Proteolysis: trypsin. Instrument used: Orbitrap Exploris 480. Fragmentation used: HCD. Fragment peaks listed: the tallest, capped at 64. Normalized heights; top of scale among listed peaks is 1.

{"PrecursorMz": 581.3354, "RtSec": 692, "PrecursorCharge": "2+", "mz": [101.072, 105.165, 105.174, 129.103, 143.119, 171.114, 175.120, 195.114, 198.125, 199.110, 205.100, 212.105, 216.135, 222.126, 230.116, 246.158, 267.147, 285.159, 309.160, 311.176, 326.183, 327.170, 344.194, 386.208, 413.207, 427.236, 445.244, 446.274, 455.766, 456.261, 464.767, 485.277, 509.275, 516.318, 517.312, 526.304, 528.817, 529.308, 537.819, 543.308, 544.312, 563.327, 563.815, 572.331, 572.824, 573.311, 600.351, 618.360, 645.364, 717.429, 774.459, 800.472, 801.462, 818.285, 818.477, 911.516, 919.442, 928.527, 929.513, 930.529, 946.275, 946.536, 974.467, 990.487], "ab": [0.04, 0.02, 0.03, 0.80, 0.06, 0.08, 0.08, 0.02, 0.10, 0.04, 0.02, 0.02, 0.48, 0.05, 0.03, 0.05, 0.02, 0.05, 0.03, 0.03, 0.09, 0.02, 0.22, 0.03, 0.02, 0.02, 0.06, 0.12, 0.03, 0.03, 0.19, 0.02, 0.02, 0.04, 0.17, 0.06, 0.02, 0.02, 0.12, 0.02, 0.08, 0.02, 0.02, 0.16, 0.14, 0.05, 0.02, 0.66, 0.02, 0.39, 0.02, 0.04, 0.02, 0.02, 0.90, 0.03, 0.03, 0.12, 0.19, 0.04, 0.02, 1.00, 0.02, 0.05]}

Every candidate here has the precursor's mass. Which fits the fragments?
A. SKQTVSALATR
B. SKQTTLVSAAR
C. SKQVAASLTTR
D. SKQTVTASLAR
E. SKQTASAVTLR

The answer is D, SKQTVTASLAR. Matching the b and y ions to the spectrum gives 10 for A, 9 for B, 6 for C, 14 for D and 8 for E.

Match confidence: high, 99%
Fragment annotation:
ion	m/z
Imm-Q	101.072
y1	175.120
b2-H2O	198.125
b2-NH3	199.110
internal QT-H2O	212.105
b2	216.135
internal QT	230.116
y2	246.158
b3-H2O	326.183
b3-NH3	327.170
b3	344.194
b4-H2O	427.236
b4	445.244
y4	446.274
y9-H2O^2	464.767
b10-H2O^2	485.277
a5	516.318
y5	517.312
b5-H2O	526.304
y10-H2O^2	528.817
y10-NH3^2	529.308
y10^2	537.819
b5	544.312
precursor-H2O^2	572.331
precursor-NH3^2	572.824
y6-H2O	600.351
y6	618.360
b6	645.364
y7	717.429
y8-H2O	800.472
y8	818.477
y9-H2O	928.527
y9-NH3	929.513
y9	946.536